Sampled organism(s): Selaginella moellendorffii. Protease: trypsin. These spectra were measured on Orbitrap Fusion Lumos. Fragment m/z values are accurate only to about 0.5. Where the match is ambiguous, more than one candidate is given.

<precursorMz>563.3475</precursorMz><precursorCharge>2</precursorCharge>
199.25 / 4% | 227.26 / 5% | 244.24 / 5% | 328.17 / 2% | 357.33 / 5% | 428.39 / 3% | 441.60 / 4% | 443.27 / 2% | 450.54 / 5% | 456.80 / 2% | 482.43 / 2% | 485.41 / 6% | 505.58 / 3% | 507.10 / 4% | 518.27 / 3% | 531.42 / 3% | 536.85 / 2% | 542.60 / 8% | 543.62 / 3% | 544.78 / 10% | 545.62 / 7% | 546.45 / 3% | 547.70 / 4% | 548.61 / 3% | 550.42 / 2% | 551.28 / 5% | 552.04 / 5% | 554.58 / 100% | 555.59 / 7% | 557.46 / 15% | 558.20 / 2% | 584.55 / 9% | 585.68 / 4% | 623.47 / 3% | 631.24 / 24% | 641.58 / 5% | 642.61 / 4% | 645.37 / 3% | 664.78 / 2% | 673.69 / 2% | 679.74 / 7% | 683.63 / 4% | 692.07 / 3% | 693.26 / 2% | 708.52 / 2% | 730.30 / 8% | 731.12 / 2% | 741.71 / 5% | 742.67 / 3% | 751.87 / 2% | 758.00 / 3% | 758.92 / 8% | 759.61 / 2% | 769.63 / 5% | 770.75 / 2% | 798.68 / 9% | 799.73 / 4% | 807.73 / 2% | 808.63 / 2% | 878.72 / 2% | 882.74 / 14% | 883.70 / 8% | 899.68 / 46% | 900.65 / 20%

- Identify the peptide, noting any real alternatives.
  ILTDVVQIPK, 0.99

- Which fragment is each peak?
  244.24 → y2
357.33 → y3
485.41 → y4
584.55 → y5
683.63 → y6
798.68 → y7
899.68 → y8
542.60 → b5
641.58 → b6
769.63 → b7
882.74 → b8
623.47 → b6-H2O
199.25 → a2
554.58 → precursor-H2O(2+)
543.62 → b5 isotope
585.68 → y5 isotope
770.75 → b7 isotope
799.73 → y7 isotope
883.70 → b8 isotope
900.65 → y8 isotope

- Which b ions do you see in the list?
  b5, b6, b7 and b8.

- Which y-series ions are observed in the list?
  y2, y3, y4, y5, y6, y7 and y8.

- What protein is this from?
  Auxin transport protein BIG (BIG1-1, D8QVR5), residues 1571 to 1580 (shared; other genes: 1).

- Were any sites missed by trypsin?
  No.